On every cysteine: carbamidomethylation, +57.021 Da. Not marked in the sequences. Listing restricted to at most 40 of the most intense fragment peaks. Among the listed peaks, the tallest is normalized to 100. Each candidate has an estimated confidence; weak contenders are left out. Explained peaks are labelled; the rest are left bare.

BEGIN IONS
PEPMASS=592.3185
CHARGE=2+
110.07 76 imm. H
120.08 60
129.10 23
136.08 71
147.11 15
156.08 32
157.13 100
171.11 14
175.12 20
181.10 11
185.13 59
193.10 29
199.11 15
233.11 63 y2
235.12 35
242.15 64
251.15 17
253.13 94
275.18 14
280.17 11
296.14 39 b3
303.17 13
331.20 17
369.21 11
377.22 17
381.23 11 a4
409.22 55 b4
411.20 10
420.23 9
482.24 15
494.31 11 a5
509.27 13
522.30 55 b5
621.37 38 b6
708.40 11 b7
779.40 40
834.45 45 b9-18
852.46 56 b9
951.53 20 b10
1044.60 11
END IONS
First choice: TGHLIVSSGVVD 99%
Mods: none; Formula: C51H86N14O18; Theoretical neutral mass: 1182.6245 Da; Error: -1.7 ppm; Explained intensity: 36%; Cleavages seen: 7 of 11; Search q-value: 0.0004; Cleavage: one end was not made by the enzyme

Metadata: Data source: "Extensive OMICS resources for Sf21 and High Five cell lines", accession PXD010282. Organisms in this study: Spodoptera frugiperda and Trichoplusia ni. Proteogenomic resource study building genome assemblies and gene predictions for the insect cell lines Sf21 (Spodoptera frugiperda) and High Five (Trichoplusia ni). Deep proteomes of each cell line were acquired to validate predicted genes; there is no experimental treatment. The sample: strain: Sf21; material: cells; extract: tryptic peptides, high pH reversed-phase prefractionated; method: MaxQuant Andromeda peak list, HCD FTMS. Peptides were produced with trypsin as the protease. Fragments with a clear isotope pattern were recalculated as singly charged ions.